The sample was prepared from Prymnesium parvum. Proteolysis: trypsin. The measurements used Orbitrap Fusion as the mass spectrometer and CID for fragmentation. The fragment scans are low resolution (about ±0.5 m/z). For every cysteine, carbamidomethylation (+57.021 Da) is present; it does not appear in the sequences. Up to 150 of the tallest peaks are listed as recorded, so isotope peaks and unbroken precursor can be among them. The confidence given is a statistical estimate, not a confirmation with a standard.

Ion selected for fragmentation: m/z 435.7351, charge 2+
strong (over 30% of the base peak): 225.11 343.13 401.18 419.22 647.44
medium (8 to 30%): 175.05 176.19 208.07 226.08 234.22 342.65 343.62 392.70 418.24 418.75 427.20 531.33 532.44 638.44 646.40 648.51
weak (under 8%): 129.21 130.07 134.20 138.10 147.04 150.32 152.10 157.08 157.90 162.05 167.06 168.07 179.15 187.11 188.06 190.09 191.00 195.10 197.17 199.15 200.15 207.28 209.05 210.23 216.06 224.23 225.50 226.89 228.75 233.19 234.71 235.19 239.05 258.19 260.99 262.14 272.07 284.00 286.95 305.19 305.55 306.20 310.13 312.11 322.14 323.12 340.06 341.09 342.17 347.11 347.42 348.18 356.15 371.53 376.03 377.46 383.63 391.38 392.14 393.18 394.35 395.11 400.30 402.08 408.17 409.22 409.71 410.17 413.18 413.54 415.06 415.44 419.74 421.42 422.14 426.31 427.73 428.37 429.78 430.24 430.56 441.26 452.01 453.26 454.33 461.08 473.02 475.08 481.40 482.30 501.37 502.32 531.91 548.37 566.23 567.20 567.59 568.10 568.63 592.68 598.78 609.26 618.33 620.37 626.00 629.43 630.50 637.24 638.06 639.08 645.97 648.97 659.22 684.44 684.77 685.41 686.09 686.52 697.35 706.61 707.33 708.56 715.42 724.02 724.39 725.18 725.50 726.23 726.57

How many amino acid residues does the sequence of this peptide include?
Its length is 8 residues.

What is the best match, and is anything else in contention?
{"SHDLLASK": 0.99}

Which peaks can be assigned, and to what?
225.11 [b2], 646.40 [y6], 234.22 [y2], 418.24 [y4], 208.07 [b2-NH3], 392.70 [y7++], 531.33 [y5], 197.17 [a2], 340.06 [b3], 305.19 [y3], 147.04 [y1], 130.07 [y1-NH3], 724.39 [b7], 453.26 [b4]